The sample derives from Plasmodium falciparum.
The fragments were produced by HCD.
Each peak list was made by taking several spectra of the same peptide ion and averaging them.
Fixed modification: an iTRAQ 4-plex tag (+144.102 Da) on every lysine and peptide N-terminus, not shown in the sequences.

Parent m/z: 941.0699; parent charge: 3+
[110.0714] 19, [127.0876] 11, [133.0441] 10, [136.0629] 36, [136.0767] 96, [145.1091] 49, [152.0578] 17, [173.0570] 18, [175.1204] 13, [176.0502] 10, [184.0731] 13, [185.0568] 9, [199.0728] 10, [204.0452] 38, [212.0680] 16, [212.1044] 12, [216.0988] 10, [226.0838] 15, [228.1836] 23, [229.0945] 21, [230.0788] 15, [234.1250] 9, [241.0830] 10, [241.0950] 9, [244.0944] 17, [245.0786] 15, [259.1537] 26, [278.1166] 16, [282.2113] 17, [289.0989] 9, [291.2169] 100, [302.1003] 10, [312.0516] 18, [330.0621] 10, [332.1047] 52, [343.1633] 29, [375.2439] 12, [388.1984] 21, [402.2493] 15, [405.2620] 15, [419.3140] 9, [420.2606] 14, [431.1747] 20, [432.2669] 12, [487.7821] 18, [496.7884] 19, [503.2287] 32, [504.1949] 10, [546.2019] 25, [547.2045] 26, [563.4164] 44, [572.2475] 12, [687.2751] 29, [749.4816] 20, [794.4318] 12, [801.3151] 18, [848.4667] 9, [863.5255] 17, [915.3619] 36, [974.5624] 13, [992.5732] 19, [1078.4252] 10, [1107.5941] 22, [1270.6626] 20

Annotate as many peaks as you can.
291.22 -> y1; 136.08 -> imm Y; 145.11 -> intact tag; 563.42 -> y2; 915.36 -> b7-98; 503.23 -> b3; 687.28 -> b5-98; 259.15 -> b1; 1107.59 -> y7; 388.20 -> b2; 229.09 -> int(NN); 749.48 -> y4; 1270.66 -> y8; 992.57 -> y6; 496.79 -> y6(2+); 801.32 -> b6-98; 487.78 -> y6-18(2+); 282.21 -> y2(2+); 863.53 -> y5; 244.09 -> int(EN); 278.12 -> int(NY); 245.08 -> int(ED); 230.08 -> int(DN); 226.08 -> int(EN-18); 402.25 -> int(EK); 974.56 -> y6-18; 432.27 -> y5(2+); 572.25 -> b4-98; 375.24 -> y4(2+); 1078.43 -> b8-98; 216.10 -> int(EN-28)

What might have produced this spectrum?
NEDS[Phospho]DNNYNNFYDENGEKK, probability 99%